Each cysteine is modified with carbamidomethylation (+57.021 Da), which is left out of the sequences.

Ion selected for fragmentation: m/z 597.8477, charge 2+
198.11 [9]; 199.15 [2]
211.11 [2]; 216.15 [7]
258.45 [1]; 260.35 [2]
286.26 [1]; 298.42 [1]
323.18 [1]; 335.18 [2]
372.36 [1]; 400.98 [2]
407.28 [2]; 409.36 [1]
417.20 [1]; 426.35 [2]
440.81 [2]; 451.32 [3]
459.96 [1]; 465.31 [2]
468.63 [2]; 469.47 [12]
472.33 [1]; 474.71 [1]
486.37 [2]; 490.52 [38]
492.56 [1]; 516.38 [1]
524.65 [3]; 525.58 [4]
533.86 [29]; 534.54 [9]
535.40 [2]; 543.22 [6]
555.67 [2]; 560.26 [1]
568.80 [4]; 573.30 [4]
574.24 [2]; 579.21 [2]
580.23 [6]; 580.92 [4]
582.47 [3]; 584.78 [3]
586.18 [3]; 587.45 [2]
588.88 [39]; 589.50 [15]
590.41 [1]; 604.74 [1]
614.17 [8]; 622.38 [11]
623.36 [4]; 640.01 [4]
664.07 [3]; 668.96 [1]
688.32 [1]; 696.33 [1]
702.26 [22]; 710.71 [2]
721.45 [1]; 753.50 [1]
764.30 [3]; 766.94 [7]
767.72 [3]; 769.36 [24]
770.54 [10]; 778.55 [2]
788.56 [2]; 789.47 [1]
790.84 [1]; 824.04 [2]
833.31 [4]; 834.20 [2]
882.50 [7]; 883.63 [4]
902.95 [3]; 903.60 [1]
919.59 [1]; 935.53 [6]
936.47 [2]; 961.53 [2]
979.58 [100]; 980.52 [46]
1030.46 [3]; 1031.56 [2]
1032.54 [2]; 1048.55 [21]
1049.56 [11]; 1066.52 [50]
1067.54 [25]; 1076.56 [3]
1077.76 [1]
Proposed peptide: KSPLFSQFIK
Estimated probability: 0.99
Modifications: none; Calculated mass: 1193.6808 Da; Mass error: +0.0 ppm; Matched intensity: 67%; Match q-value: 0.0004; Order not shown by the fragments: S6-Q7
Fragment assignments: 979.58 y8, 1066.52 y9, 980.52 y8 iso1, 588.88 precursor-H2O^2+, 490.52 y8^2+, 533.86 y9^2+, 1067.54 y9 iso1, 769.36 y6, 1048.55 b9, 622.38 y5, 770.54 y6 iso1, 198.11 b2-H2O, 882.50 y7, 216.15 b2, 935.53 b8, 883.63 y7 iso1, 573.30 b5, 623.36 y5 iso1, 407.28 y3, 260.35 y2, 788.56 b7, 426.35 b4, 936.47 b8 iso1, 789.47 b7 iso1

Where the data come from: Material from Oryza sativa was analysed. Sample conditions: material: undifferentiated cultured cells; extract: tryptic digest. Proteins were subjected to digestion with trypsin. Instrument: LTQ Orbitrap. Expect fragment mass errors of up to 0.5 m/z.